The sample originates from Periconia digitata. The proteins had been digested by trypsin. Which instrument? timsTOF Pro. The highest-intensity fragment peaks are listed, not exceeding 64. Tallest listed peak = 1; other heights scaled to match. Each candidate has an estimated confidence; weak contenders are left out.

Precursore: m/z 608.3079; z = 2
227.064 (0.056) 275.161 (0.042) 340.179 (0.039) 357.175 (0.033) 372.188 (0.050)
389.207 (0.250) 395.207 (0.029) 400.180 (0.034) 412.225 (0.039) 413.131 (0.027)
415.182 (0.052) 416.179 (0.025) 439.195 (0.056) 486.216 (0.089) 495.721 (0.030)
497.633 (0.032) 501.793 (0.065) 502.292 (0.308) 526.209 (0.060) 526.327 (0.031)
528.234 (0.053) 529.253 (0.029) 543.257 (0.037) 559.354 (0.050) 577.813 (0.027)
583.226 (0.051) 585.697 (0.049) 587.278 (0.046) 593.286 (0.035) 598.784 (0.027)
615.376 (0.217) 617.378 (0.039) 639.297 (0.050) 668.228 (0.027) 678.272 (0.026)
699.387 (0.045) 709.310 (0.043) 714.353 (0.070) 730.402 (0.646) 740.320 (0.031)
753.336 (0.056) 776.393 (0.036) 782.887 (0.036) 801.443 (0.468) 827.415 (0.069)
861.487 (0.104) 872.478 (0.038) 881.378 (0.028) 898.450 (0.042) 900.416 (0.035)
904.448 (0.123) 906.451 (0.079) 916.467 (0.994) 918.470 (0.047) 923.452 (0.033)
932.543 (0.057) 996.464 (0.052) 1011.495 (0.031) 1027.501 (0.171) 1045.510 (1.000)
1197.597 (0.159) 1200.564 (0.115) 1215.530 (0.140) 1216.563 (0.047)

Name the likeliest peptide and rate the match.
GLEDADLINAGK
Certainty: secure

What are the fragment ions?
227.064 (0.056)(?) 275.161 (0.042)(?) 340.179 (0.039)(?) 357.175 (0.033)(?) 372.188 (0.050)(y4-17)
389.207 (0.250)(y4) 395.207 (0.029)(?) 400.180 (0.034)(?) 412.225 (0.039)(?) 413.131 (0.027)(?)
415.182 (0.052)(b4) 416.179 (0.025)(?) 439.195 (0.056)(?) 486.216 (0.089)(b5) 495.721 (0.030)(?)
497.633 (0.032)(?) 501.793 (0.065)(?) 502.292 (0.308)(y5) 526.209 (0.060)(?) 526.327 (0.031)(?)
528.234 (0.053)(?) 529.253 (0.029)(?) 543.257 (0.037)(?) 559.354 (0.050)(?) 577.813 (0.027)(?)
583.226 (0.051)(b6-18) 585.697 (0.049)(?) 587.278 (0.046)(?) 593.286 (0.035)(?) 598.784 (0.027)(?)
615.376 (0.217)(y6) 617.378 (0.039)(?) 639.297 (0.050)(?) 668.228 (0.027)(?) 678.272 (0.026)(?)
699.387 (0.045)(?) 709.310 (0.043)(?) 714.353 (0.070)(?) 730.402 (0.646)(y7) 740.320 (0.031)(?)
753.336 (0.056)(?) 776.393 (0.036)(?) 782.887 (0.036)(?) 801.443 (0.468)(y8) 827.415 (0.069)(b8)
861.487 (0.104)(?) 872.478 (0.038)(?) 881.378 (0.028)(?) 898.450 (0.042)(y9-18) 900.416 (0.035)(?)
904.448 (0.123)(?) 906.451 (0.079)(?) 916.467 (0.994)(y9) 918.470 (0.047)(?) 923.452 (0.033)(b9-18)
932.543 (0.057)(?) 996.464 (0.052)(?) 1011.495 (0.031)(?) 1027.501 (0.171)(y10-18) 1045.510 (1.000)(y10)
1197.597 (0.159)(?) 1200.564 (0.115)(?) 1215.530 (0.140)(?) 1216.563 (0.047)(?)

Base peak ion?
The ion y10 accounts for m/z 1045.510: the last 10 residues (EDADLINAGK), charge 1+.